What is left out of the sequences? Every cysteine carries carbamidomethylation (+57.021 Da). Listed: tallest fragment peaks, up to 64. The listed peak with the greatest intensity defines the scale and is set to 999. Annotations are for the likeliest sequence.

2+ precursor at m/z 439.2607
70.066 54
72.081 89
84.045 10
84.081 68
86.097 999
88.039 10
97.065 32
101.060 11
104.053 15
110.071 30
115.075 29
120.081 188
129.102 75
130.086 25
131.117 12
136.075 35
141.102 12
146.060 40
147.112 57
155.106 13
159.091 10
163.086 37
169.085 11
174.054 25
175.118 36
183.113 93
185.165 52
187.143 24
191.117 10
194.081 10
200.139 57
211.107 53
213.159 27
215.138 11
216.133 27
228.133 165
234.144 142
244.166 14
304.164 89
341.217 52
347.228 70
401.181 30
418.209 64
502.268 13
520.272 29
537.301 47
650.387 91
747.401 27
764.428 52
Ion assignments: 84.081: immonium K-NH3; 86.097: immonium L/I; 129.102: y1-H2O; 130.086: y1-NH3; 147.112: y1; 159.091: immonium W; 200.139: a2; 211.107: b2-NH3; 216.133: y2-H2O; 228.133: b2; 234.144: y2; 304.164: internal LW(+3.99); 341.217: b3; 347.228: y3; 418.209: internal NLW(+3.99); 520.272: y4-NH3; 537.301: y4; 650.387: y5; 747.401: y6-NH3; 764.428: y6
Peptide candidates:
- LNLW(+3.99)ISK [90%]
Modifications: oxidation to kynurenine on W4; Monoisotopic mass: 876.5069 Da; Mass error: -0.1 ppm; From protein: Ladinin-1 (Lad1, P57016); Protein positions: 486-492

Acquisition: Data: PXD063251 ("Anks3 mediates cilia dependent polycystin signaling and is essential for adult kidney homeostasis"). Taxon: Mus musculus. Sample details: strain: Pkd1 flox/flox; Pax8rtTA; TetOCre; material: primary kidney cell culture; extract: anti-Anks3 immunoprecipitate, 75 kDa gel band. Proteins were digested with trypsin. Note that the instrument was Q Exactive Plus.